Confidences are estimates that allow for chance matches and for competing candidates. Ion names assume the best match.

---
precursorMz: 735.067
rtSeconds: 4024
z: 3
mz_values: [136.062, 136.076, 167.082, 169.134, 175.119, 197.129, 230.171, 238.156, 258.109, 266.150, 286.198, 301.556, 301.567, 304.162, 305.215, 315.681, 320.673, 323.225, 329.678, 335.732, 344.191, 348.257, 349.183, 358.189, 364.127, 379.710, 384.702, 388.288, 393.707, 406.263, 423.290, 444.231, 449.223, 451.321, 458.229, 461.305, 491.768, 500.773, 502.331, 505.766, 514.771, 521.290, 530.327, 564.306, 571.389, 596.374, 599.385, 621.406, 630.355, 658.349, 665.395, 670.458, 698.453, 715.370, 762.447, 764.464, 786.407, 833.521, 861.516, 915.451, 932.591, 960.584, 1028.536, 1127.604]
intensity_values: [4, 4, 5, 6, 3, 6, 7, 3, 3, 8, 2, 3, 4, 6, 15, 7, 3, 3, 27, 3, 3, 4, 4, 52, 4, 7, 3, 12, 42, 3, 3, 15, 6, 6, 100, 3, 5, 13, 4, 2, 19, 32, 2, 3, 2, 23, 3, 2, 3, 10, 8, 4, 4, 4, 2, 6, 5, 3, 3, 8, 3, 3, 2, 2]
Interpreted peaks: 406.263: b1; 521.290: b2; 658.349: b3; 329.678: b3++; 715.370: b4; 358.189: b4++; 786.407: b5; 393.707: b5++; 915.451: b6; 458.229: b6++; 1028.536: b7; 514.771: b7++; 1127.604: b8; 564.306: b8++; 320.673: b3-H2O++; 349.183: b4-H2O++; 384.702: b5-H2O++; 449.223: b6-H2O++; 505.766: b7-H2O++; 630.355: a3; 169.134: internal PV-CO; 197.129: internal PV; 258.109: internal GAE; 364.127: internal S[Phospho]PV; 596.374: internal YK[TMTpro]; 136.076: imm Y; 305.215: cleaved tag
Top candidate: [TMTpro]-TDHGAEIVYK[TMTpro]S[Phospho]PVV, 70%; [TMTpro]-TDHGAEIVY[Phospho]K[TMTpro]SPVV, 20%
Positional isomers that this scan does not fully resolve.
Taxon: Mus musculus; Precursor neutral mass: 2202.179 Da

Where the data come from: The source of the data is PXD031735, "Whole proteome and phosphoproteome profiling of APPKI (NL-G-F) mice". Organism(s): Mus musculus. The sample: material: brain. Enzyme used for proteolysis: trypsin. Acquired on Q Exactive HF with HCD.